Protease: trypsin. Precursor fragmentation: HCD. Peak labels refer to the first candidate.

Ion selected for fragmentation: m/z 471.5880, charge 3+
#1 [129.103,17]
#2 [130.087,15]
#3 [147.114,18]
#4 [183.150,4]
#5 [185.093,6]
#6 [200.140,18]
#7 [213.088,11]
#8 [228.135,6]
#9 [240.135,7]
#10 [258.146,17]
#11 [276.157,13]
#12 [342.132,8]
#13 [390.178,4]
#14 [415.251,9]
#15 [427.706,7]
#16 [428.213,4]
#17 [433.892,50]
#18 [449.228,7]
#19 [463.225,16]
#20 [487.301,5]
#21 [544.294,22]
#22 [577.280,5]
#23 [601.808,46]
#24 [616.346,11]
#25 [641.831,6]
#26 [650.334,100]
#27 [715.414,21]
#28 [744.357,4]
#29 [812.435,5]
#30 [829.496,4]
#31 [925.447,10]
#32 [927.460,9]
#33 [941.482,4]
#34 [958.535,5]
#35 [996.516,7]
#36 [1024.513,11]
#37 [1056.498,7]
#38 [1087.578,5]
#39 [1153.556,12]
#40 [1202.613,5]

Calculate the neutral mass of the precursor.
(m/z − 1.00728) × 3 = 1411.742 Da.

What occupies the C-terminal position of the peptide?
It is lysine (K).

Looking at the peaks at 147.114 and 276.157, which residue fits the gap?
The distance between the peaks is 129.043, which fits the residue mass of glutamate (E), 129.043.

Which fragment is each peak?
147.114 -> y1 +K, 276.157 -> y2 +E, 829.496 -> y7, 415.251 -> y7(2+), 958.535 -> y8 +E, 1087.578 -> y9 +E, 544.294 -> y9(2+), 1202.613 -> y10 +D, 601.808 -> y10(2+), 650.334 -> y11(2+) +P, 433.892 -> y11(3+), 129.103 -> y1-H2O, 130.087 -> y1-NH3, 258.146 -> y2-H2O, 183.150 -> a2, 185.093 -> PD-CO internal, 213.088 -> PD internal, 342.132 -> PDE internal, 428.213 -> QAVE internal

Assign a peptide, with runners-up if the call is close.
IPDEEVRQAVEK
Estimated probability: 99%